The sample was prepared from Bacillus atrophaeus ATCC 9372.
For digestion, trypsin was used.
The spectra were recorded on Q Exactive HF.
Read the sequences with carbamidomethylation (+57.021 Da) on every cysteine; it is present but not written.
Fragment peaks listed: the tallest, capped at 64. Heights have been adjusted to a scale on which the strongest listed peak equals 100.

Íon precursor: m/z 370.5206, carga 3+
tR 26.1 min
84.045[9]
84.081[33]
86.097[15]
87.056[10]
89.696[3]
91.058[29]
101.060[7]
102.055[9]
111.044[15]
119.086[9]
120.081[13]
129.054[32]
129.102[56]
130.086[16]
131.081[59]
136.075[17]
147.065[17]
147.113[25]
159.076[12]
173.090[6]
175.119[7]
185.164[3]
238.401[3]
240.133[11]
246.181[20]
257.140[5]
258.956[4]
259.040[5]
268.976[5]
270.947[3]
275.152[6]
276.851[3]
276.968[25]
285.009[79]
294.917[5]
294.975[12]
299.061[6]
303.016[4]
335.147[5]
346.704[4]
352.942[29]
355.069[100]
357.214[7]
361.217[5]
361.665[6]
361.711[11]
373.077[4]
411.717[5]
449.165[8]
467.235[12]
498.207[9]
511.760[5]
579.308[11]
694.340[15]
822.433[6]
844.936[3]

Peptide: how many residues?
It has 10 residues.

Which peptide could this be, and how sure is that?
SAEKDGFEVK
Confidence: 99%

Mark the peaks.
131.081 = a2, 129.102 = y1-H2O, 84.081 = imm. K-NH3, 147.113 = y1, 246.181 = y2, 130.086 = y1-NH3, 694.340 = y6, 120.081 = imm. F, 467.235 = y8-H2O²⁺, 159.076 = b2, 579.308 = y5, 102.055 = imm. E, 84.045 = imm. E-H2O, 449.165 = DGFE internal, 357.214 = y3-H2O, 822.433 = y7, 411.717 = y7²⁺, 511.760 = y9²⁺

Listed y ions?
y1, y2, y5, y6, y7 and y9.

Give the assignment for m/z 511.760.
m/z 511.760 corresponds to y9²⁺, i.e. the last 9 residues (AEKDGFEVK), charge 2+.